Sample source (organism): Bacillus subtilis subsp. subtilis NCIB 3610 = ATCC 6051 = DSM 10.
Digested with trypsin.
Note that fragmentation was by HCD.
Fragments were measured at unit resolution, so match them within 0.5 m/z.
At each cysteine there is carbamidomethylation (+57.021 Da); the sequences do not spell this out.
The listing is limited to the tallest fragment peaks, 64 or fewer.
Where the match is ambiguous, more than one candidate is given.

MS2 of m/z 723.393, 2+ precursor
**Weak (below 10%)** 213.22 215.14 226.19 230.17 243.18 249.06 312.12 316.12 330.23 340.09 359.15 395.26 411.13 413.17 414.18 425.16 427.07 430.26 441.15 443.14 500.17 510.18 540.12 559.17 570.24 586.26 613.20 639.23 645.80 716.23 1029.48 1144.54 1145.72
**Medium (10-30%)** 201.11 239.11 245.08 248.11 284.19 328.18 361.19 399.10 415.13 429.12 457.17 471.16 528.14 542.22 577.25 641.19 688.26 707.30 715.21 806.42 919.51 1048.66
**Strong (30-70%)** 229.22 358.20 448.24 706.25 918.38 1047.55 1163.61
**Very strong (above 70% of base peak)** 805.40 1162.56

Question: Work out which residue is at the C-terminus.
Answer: K, that is, lysine.

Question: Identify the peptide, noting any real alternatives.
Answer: {"AVLDEIVEESLTK": "secure"}

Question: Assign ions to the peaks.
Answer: 248.11 [y2], 284.19 [b3], 361.19 [y3], 399.10 [b4], 448.24 [y4], 500.17 [a5], 510.18 [b5-H2O], 528.14 [b5], 559.17 [y5-H2O], 577.25 [y5], 641.19 [b6], 706.25 [y6], 707.30 [y6 iso1], 805.40 [y7], 806.42 [y7 iso1], 918.38 [y8], 919.51 [y8 iso1], 1029.48 [y9-H2O], 1047.55 [y9], 1048.66 [y9 iso1], 1144.54 [y10-H2O], 1162.56 [y10], 1163.61 [y10 iso1]

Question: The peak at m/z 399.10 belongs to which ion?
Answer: The ion b4 accounts for m/z 399.10: the first 4 residues (AVLD), charge 1+.

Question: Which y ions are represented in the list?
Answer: y2, y3, y4, y5, y6, y7, y8, y9 and y10.

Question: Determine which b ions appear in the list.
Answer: b3, b4, b5 and b6.